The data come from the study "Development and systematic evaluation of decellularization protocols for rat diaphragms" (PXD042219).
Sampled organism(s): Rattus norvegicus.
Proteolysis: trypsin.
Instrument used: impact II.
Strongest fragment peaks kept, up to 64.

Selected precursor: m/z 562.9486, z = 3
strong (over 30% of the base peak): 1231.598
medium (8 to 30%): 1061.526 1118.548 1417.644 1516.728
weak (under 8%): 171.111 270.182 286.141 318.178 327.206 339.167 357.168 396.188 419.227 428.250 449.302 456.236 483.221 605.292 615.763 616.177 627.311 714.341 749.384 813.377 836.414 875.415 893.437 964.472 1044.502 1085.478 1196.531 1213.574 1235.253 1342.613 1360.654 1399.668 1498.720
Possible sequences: unassigned
Precursor neutral mass: 1685.824 Da